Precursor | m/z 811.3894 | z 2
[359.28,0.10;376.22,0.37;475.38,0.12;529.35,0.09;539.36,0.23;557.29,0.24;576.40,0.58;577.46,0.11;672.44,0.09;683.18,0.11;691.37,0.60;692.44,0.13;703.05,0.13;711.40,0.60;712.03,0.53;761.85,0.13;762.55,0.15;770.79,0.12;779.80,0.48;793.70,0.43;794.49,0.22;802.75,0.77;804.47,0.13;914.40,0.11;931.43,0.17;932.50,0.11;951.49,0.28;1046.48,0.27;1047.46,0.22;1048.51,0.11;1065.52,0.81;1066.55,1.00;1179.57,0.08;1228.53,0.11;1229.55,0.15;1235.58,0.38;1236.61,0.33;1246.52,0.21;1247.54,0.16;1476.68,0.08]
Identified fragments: y(3)+ +NDK at 376.22 | y(4)+ +V at 475.38 | y(5)+ +T at 576.40 | y(6)+ +D at 691.37 | y(7)+ +I at 804.47 | y(8)+ +M[Oxidation] at 951.49 | y(9)+ +N at 1065.52 | y(11)+ +GI at 1235.58 | y(12)++ +E at 683.18 | y(13)++ +G at 711.40 | y(14)++ +T at 761.85 | b(6)+ at 557.29 | b(9)+ +NM[Oxidation]I at 931.43 | b(10)+ +D at 1046.48 | b(12)+ +TV at 1246.52 | b(6)-H2O+ at 539.36 | b(9)-NH3+ at 914.40 | b(12)-H2O+ at 1228.53 | b(12)-NH3+ at 1229.55 | a(4)+ at 359.28 | a(6)+ at 529.35 | precursor-H2O++ at 802.75 | y(5)+ isotope at 577.46 | y(6)+ isotope at 692.44 | b(9)+ isotope at 932.50 | y(11)+ isotope at 1236.61 | b(12)+ isotope at 1247.54
Suggested sequence: VTGEGINM[Oxidation]IDTVNDK - 0.99
Mods: oxidation on M8
Formula: C66H112N18O27S
Theoretical neutral mass: 1620.7665 Da
Cleavages seen: 11 of 14
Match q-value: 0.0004
Residues the ladder does not order: G5-I6, N13-K15

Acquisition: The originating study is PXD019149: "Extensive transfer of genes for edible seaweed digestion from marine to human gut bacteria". Origin (species): Bacteroides thetaiotaomicron. Sample details: strain: 3731. The digest was prepared with trypsin. Run on LTQ Orbitrap Classic, fragmented with CID. Expect fragment mass errors of up to 0.5 m/z.